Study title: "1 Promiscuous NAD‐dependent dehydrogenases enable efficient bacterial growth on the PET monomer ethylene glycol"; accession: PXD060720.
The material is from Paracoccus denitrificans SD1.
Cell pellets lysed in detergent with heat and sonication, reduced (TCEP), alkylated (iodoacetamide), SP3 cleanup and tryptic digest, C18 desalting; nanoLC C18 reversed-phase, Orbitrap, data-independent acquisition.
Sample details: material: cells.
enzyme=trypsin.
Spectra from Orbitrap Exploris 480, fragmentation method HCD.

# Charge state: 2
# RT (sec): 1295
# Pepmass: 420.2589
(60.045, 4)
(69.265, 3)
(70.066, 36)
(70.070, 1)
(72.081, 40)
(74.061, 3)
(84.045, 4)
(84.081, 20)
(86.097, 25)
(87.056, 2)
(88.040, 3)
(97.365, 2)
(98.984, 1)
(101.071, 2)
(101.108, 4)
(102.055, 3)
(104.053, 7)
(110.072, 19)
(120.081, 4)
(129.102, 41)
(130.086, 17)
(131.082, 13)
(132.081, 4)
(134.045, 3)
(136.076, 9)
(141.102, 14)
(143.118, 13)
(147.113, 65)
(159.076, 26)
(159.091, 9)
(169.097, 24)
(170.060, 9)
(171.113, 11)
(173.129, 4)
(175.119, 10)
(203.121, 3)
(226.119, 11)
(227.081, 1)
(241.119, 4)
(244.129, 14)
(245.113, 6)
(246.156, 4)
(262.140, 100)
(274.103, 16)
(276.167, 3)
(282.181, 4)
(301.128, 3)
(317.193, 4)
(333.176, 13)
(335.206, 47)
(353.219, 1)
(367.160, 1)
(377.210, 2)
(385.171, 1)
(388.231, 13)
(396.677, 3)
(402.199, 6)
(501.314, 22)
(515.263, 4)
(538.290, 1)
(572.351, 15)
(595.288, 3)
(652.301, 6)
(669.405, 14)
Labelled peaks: 70.066 -> immonium P, 72.081 -> immonium V, 86.097 -> immonium L/I, 143.118 -> a2, 171.113 -> b2, 175.119 -> y1, 246.156 -> y2, 282.181 -> internal-PAI, 317.193 -> y3, 335.206 -> y7++, 353.219 -> internal-APAI, 388.231 -> y4, 501.314 -> y5, 572.351 -> y6, 669.405 -> y7
Candidate: VAPAIAAAR
Confidence in the match: 99%
PTMs: none | Calculated mass: 838.5025 Da | Matched intensity: 33% | Bonds covered: 7 of 8 | Species: Paracoccus denitrificans | Observed mass: 838.503 Da | Residues whose order the peaks leave open: V1-A2